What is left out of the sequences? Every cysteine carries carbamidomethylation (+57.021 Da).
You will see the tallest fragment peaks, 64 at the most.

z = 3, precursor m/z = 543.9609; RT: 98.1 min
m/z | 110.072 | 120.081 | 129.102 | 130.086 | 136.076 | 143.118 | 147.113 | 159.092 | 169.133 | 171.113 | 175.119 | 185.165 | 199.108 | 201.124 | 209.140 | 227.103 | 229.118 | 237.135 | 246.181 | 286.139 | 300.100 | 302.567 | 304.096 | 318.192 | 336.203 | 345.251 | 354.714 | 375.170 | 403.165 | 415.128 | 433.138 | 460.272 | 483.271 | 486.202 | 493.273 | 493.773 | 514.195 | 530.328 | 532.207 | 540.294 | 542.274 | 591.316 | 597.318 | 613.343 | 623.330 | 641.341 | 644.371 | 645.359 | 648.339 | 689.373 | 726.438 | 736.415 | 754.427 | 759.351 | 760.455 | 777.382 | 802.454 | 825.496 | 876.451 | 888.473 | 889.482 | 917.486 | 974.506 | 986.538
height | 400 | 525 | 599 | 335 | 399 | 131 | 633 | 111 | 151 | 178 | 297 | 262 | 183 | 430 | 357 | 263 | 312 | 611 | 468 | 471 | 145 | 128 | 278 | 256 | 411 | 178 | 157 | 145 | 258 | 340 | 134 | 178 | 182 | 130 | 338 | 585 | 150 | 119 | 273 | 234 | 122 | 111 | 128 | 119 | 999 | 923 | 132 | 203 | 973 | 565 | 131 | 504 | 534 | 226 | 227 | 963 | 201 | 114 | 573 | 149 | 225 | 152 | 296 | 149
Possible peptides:
1. HVVFGTIVEGMDVVK (prob. 0.99)
PTMs: none
Molecular formula: C74H120N18O21S
Calculated monoisotopic mass: 1628.8596 Da
Error: +0.8 ppm
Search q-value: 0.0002
From protein: peptidylprolyl isomerase (GEV33_011488, A0A8J6HAP7)
Location: 126-140
Species: Tenebrio molitor
Measured neutral mass: 1628.861 Da
Order taken from the database: H1-V2
Ion assignments: 110.072 [imm H]; 120.081 [imm F]; 129.102 [y1-18]; 130.086 [y1-17]; 147.113 [y1]; 201.124 [internal-VE-28]; 209.140 [a2]; 229.118 [internal-VE]; 237.135 [b2]; 246.181 [y2]; 286.139 [internal-VEG]; 304.096 [internal-GMD]; 318.192 [b3-18]; 336.203 [b3]; 345.251 [y3]; 403.165 [internal-GMDV]; 433.138 [internal-EGMD]; 460.272 [y4]; 483.271 [b4]; 540.294 [b5]; 591.316 [y5]; 613.343 [a6]; 623.330 [b6-18]; 641.341 [b6]; 648.339 [y6]; 736.415 [b7-18]; 754.427 [b7]; 777.382 [y7]; 876.451 [y8]

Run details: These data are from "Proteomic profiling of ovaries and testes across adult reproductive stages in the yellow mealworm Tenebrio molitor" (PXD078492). The sample material stems from Tenebrio molitor. Experimental condition: material: ovary; time: 1 days post-eclosion. Protease used: trypsin. Precursors were fragmented using HCD; instrument: Q Exactive HF.